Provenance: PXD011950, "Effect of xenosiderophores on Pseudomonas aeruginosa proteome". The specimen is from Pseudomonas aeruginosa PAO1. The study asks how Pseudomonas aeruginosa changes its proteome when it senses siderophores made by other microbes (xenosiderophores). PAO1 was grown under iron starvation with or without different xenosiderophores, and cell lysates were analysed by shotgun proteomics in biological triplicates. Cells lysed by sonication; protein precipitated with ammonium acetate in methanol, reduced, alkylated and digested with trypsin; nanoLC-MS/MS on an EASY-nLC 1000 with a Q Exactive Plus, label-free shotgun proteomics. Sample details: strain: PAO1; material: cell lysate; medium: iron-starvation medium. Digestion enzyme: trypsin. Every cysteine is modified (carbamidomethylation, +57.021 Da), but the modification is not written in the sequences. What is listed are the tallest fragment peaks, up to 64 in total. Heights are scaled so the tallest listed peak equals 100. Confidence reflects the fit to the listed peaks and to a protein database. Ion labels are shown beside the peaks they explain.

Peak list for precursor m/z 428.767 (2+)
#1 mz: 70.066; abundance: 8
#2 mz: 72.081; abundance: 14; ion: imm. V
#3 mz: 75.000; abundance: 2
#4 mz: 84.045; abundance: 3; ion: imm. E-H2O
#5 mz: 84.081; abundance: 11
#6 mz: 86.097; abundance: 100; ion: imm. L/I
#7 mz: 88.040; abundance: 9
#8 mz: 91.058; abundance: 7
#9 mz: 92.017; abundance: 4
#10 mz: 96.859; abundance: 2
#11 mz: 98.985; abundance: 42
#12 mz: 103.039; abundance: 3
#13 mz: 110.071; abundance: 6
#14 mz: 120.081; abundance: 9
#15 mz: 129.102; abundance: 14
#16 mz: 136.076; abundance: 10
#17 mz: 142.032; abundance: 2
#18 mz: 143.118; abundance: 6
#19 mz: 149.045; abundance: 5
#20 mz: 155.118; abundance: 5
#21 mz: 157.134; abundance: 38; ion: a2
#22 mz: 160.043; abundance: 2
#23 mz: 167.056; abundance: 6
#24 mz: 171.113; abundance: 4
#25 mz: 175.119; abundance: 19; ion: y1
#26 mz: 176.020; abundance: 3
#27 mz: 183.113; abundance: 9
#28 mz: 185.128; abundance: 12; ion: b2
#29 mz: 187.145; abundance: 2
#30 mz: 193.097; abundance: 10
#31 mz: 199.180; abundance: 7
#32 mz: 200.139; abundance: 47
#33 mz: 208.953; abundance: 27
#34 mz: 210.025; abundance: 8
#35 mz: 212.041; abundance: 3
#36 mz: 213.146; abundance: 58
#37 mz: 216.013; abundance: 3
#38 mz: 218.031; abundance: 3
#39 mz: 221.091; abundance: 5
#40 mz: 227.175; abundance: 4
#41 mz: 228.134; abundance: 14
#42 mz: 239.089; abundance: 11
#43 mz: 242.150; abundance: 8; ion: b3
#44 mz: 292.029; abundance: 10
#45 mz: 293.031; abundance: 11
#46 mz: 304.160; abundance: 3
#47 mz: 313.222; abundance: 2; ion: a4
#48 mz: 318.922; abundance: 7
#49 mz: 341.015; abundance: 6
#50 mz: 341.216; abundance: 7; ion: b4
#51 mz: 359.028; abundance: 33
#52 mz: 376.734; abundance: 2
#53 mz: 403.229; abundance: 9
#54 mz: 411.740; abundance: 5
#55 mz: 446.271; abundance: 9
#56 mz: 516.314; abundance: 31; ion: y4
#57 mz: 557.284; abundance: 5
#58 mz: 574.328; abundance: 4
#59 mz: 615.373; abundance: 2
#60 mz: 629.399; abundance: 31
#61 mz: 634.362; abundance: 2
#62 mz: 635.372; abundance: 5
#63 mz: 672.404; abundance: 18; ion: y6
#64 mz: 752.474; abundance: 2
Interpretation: ALGVELVR
Confidence: 50%
Other contenders: NLLLVER, probability 15%
More than one peptide fits the precursor and some of the fragments.